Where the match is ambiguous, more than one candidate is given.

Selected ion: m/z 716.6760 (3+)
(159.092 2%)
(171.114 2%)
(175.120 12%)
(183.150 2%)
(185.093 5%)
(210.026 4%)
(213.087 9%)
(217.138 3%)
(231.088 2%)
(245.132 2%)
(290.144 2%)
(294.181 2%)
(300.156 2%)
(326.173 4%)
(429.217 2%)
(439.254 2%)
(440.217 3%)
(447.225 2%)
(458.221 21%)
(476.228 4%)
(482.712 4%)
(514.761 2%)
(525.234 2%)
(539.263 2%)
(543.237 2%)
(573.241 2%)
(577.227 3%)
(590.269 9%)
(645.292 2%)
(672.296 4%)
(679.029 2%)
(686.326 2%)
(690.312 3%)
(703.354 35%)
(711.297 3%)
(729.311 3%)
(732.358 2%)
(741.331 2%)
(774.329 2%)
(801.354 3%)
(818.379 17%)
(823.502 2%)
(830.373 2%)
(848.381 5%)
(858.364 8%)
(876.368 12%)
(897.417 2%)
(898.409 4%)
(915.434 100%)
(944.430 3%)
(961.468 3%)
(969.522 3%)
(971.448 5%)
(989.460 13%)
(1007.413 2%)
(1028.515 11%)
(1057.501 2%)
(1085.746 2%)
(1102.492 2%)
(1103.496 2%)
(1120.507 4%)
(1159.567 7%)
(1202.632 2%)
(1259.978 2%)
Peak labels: [(175.120, "y1 +R"), (290.144, "y2 +D"), (476.228, "y3 +W"), (590.269, "y4 +N"), (703.354, "y5 +L"), (818.379, "y6 +D"), (915.434, "y7 +P"), (458.221, "y7²⁺"), (1028.515, "y8 +L"), (514.761, "y8²⁺"), (1159.567, "y9 +M"), (171.114, "b2 +LG"), (300.156, "b3 +E"), (543.237, "b6 +AGD"), (672.296, "b7 +E"), (729.311, "b8 +G"), (876.368, "b9 +F"), (989.460, "b10 +L"), (1120.507, "b11 +M"), (573.241, "y4-NH3"), (686.326, "y5-NH3"), (801.354, "y6-NH3"), (897.417, "y7-H2O"), (898.409, "y7-NH3"), (525.234, "b6-H2O"), (711.297, "b8-H2O"), (858.364, "b9-H2O"), (971.448, "b10-H2O"), (1102.492, "b11-H2O"), (848.381, "a9"), (961.468, "a10"), (185.093, "internal PD-CO"), (213.087, "internal PD"), (217.138, "internal LM-CO"), (245.132, "internal LM"), (326.173, "internal LPD"), (439.254, "internal LPDL"), (440.217, "internal PDLN"), (447.225, "internal EGFL"), (159.092, "imm(W)"), (1103.496, "b11-H2O isotope")]
Match: LGEAGDEGFLMLPDLNWDR, 99%
PTMs: none; Molecular formula: C95H142N24O31S; Calculated monoisotopic mass: 2146.9994 Da; Matched intensity: 87%; Bonds covered: 15 of 18; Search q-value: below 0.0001; Protein match: M7GpppX diphosphatase (FUG_LOCUS350186, A0A2H3FDG9); Residues: 169-187; Order not fixed by the main ion series: L1-G2, A4-D6

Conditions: Species of origin: Fusarium graminearum. Sample conditions: extract: stress granule-enriched fraction. Protein digestion was performed with trypsin. The mass spectrometer used for acquisition was Q Exactive.